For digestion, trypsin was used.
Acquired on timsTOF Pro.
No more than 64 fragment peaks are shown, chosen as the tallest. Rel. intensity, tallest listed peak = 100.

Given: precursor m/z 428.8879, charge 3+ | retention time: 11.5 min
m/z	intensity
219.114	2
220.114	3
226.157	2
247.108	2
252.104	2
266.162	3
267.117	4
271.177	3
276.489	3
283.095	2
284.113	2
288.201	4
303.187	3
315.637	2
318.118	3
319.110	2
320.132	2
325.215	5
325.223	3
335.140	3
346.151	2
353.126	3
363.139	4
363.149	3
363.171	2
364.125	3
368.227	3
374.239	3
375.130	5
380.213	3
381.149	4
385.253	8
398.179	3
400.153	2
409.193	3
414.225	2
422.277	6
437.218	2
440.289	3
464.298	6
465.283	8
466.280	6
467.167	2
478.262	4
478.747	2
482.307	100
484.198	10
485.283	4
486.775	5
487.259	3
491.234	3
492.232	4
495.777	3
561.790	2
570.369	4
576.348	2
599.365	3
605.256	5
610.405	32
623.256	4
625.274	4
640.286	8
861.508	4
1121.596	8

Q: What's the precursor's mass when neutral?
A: 1283.642 Da = 3 × (m/z − 1.00728).

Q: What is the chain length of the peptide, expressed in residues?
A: The peptide is 10 residues long.

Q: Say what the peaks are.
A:
mz,ion
288.201,y2 +IR
385.253,y3 +P
482.307,y4 +P
610.405,y5 +K
374.239,y6++ +H
861.508,y7 +N
495.777,y8++ +E
1121.596,y9 +M
271.177,y2-NH3
368.227,y3-NH3
464.298,y4-H2O
465.283,y4-NH3
486.775,y8-H2O++
487.259,y8-NH3++
267.117,a2
226.157,internal KP
266.162,internal HK
363.139,internal ENH-H2O
381.149,internal ENH

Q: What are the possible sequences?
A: YMENHKPPIR
Conf.: firm
Could also be: nothing close